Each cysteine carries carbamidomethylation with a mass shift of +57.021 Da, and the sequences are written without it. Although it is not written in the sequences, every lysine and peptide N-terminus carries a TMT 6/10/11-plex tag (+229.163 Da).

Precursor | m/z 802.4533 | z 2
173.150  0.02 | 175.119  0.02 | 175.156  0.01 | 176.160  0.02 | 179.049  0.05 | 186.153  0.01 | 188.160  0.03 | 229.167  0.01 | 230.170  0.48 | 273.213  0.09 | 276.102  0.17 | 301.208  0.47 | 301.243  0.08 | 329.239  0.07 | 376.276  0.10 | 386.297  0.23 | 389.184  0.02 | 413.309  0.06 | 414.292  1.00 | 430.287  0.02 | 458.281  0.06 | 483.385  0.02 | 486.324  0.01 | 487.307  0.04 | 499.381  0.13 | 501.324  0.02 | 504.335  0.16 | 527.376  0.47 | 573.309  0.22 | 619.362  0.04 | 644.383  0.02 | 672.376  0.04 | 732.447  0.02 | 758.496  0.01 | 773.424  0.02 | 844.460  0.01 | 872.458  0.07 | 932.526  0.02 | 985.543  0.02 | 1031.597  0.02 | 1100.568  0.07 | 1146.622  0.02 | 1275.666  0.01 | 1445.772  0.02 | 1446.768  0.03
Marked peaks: 376.28: y1+ +K, 504.34: y2+ +Q, 619.36: y3+ +D, 732.45: y4+ +L, 932.53: y6+ +EA, 1031.60: y7+ +V, 1146.62: y8+ +D, 1275.67: y9+ +E, 329.24: b1+ +V, 458.28: b2+ +E, 573.31: b3+ +D, 672.38: b4+ +V, 872.46: b6+ +EA, 985.54: b7+ +L, 1100.57: b8+ +D, 486.32: y2-H2O+, 487.31: y2-NH3+, 301.24: a1+, 430.29: a2+, 644.38: a4+, 844.46: a6+, 230.17: tag ion
Best hit: VEDVEALDQK
Confidence: almost certain
Competing matches: none found
Modifications: only the fixed ones
Formula: C64[13C]8H120N14[15N]2O24
Theoretical neutral mass: 1602.8870 Da
Error: +3.1 ppm
Share of listed intensity explained: 35%
Bond coverage: 8 of 9
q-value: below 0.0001
Source protein: Glycogen phosphorylase, brain form (Pygb, Q8CI94)
Organism: Mus musculus
Order taken from the database: E5-A6

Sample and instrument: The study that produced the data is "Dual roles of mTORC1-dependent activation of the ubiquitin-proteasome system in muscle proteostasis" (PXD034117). Sample source (organism): Mus musculus. Sample conditions: material: skeletal muscle. enzyme=trypsin. Which instrument? Q Exactive HF.